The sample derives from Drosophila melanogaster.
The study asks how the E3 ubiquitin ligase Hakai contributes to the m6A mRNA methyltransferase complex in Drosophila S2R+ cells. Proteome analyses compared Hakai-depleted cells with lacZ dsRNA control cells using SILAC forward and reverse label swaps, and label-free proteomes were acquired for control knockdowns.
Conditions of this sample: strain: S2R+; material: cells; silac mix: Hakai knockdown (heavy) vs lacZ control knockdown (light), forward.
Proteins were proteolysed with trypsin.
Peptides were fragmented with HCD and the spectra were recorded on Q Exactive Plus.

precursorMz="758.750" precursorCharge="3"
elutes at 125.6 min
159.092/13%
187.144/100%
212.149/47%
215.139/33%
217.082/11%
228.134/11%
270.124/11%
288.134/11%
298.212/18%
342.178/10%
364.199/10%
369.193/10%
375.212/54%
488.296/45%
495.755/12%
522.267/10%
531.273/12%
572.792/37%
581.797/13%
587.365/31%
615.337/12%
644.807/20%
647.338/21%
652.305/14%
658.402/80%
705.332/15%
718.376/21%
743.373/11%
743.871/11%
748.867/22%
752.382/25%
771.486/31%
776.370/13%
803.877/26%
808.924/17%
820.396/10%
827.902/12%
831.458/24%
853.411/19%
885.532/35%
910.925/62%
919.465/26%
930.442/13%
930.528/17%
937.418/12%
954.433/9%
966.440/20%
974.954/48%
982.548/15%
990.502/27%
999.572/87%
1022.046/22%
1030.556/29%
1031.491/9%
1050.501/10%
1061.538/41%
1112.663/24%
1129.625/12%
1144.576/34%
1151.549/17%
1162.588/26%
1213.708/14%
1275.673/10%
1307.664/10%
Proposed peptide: TLGENHPAVAATLNNLAVLYGK(+8)
Probability correct: 0.99
Formula: C95[13C]6H164N26[15N]2O31
Theoretical neutral mass: 2273.2259 Da
Intensity explained: 65%
Cleavages seen: 15 of 21
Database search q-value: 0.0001
Taxon: Drosophila melanogaster
Observed mass: 2273.228 Da
Stretches of unproven order: T1-L2, G3-H6, P7-A8, G21-K22
Fragment ions: 187.144: a2; 999.572: y9; 658.402: y6; 375.212: y3; 212.149: y2; 488.296: y4; 1061.538: b11; 572.792: b12-H2O(2+); 885.532: y8; 1144.576: b12-H2O; 215.139: b2; 771.486: y7; 587.365: y5; 1030.556: y20(2+); 990.502: b10; 919.465: b9; 1162.588: b12; 752.382: b15(2+); 1112.663: y10; 1022.046: y20-NH3(2+); 808.924: b16(2+); 982.548: y9-NH3; 1213.708: y11; 652.305: b6; 581.797: b12(2+); 495.755: b10(2+); 531.273: b11(2+); 743.871: b15-NH3(2+); 228.134: internal LN; 743.373: b15-H2O(2+); 522.267: b11-H2O(2+); 342.178: internal LNN; 820.396: b8; 1275.673: b13